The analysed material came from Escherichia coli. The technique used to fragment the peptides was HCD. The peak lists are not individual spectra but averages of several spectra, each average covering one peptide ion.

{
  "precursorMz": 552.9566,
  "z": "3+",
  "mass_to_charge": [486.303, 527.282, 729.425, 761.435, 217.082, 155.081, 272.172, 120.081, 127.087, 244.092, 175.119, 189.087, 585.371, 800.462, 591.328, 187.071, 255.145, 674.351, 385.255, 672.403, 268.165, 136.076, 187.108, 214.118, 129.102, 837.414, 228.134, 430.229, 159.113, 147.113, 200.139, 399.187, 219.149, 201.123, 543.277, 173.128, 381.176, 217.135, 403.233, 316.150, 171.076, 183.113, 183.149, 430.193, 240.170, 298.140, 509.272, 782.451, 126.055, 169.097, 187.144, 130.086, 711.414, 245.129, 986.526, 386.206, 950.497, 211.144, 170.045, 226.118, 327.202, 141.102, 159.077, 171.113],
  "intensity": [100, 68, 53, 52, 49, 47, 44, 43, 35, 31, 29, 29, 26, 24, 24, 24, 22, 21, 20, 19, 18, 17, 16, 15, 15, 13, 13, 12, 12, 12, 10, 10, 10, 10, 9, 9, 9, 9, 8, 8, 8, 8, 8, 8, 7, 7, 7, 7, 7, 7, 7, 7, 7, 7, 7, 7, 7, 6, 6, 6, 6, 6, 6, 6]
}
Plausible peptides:
- SEVNLGAGEAGSVTIPR, 99%
Monoisotopic mass: 1655.8479 Da | Protein match: D-alanyl-D-alanine carboxypeptidase DacC (dacC, P08506) | Location: 308-324
Peak annotations: y1 175.119; y2 272.172; y3 385.255; y4 486.303; y5 585.371; y6 672.403; y7 729.425; y8 800.462; y10 986.526; b2 217.082; b3 316.150; b4 430.193; b5 543.277; y2-NH3 255.145; y7-H2O 711.414; y8-H2O 782.451; b3-H2O 298.140; a2 189.087; int(GE-CO) 159.077; int(SV-CO) 159.113; int(SV-H2O) 169.097; int(LG) 171.113; int(VT-CO) 173.128; int(VT-H2O) 183.113; int(IP-CO) 183.149; int(GE) 187.071; int(SV) 187.108; int(NL-CO) 200.139; int(VT) 201.123; int(IP) 211.144; int(VN) 214.118; int(NL) 228.134; int(VNL) 327.202